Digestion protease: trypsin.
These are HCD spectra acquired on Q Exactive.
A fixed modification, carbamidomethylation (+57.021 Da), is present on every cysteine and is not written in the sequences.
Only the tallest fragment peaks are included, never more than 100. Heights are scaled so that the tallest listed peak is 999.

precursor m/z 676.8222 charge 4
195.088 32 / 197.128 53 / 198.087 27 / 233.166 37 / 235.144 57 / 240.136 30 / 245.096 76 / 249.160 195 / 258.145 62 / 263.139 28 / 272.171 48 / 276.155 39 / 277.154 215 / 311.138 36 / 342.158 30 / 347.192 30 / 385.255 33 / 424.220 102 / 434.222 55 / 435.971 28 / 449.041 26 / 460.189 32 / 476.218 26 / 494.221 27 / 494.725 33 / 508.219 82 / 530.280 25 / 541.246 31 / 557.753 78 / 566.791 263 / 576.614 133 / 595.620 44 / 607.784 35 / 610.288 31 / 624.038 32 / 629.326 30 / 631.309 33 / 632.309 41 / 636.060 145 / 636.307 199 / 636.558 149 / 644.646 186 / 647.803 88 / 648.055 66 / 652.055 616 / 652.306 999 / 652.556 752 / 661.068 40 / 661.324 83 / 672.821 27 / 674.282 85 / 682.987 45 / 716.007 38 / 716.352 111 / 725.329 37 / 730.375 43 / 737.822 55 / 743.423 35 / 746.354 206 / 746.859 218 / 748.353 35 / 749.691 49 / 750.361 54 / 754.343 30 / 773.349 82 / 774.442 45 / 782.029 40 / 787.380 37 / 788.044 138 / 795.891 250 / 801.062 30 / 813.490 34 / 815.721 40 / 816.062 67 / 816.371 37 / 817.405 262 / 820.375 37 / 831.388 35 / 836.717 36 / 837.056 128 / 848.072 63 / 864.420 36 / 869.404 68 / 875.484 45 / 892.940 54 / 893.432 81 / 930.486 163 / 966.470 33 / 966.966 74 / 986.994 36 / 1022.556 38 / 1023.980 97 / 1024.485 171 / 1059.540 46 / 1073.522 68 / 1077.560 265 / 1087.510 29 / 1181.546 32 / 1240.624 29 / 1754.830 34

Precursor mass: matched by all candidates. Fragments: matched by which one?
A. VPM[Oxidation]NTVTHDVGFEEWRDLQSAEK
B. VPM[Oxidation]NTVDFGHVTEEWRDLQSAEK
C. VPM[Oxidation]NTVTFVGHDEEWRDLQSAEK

Answer: B, VPM[Oxidation]NTVDFGHVTEEWRDLQSAEK.

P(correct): 0.99
Assigned peaks: 197.128 = b2 | 258.145 = y2-18 | 276.155 = y2 | 342.158 = int(FGH) | 347.192 = y3 | 434.222 = y4 | 460.189 = int(PM[Oxidation]NT) | 541.246 = b5-18 | 557.753 = b10(2+) | 566.791 = y9(2+) | 576.614 = y14(3+) | 595.620 = y15(3+) | 631.309 = y10(2+) | 644.646 = y16(3+) | 652.055 = y22(4+) | 652.306 = y22(4+) M+1 | 652.556 = y22(4+) M+2 | 674.282 = int(PM[Oxidation]NTVD) | 682.987 = y17(3+) | 716.007 = y18(3+) | 746.354 = y12(2+) | 746.859 = y12(2+) M+1 | 749.691 = y19(3+) | 773.349 = b7 | 787.380 = y13-17(2+) | 795.891 = y13(2+) | 836.717 = y21(3+) | 864.420 = y14(2+) | 892.940 = y15(2+) | 966.470 = y16(2+) | 966.966 = y16(2+) M+1 | 1023.980 = y17(2+) | 1024.485 = y17(2+) M+1 | 1073.522 = y18(2+)